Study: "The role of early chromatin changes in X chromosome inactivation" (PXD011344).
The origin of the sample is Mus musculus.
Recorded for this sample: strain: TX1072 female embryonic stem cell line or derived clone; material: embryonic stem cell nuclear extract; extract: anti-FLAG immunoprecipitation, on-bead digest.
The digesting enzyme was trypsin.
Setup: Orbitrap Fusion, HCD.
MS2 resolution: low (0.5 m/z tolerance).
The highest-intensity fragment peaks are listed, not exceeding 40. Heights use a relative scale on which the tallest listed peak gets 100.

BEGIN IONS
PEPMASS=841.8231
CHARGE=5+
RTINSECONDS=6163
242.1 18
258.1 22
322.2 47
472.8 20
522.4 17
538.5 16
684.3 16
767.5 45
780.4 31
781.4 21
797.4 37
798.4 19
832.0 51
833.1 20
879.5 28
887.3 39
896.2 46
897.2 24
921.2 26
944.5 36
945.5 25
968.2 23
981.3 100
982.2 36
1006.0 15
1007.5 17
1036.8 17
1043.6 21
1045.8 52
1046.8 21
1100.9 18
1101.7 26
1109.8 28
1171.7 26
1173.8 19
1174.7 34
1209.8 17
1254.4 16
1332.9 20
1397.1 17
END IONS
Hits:
1. LAGGNDVGIFVAGIQEGTSAEQEGLQEGDQILKVNTQDFR with an M+1 precursor (confidence 85%)
PTMs: none
Molecular formula: C180H287N51O65
Calculated mass: 4203.0720 Da
Source protein: Tight junction protein 2 (Tjp2, Q9Z0U1)
Observed mass: 4204.079 Da (M+1 peak)
Peak assignments:
m/z 242.1: b3
m/z 322.2: y2
m/z 472.8: b10^2
m/z 522.4: b11^2
m/z 684.3: b8
m/z 767.5: y13^2
m/z 780.4: y6
m/z 797.4: b9
m/z 798.4: b9 M+1
m/z 832.0: y14^2
m/z 879.5: y7
m/z 896.2: y15^2
m/z 944.5: b10
m/z 945.5: b10 M+1
m/z 981.3: y17^2
m/z 1007.5: y8
m/z 1043.6: b11
m/z 1045.8: y18^2
m/z 1109.8: y19^2
m/z 1171.7: b13
m/z 1209.8: y21^2
m/z 1397.1: y25^2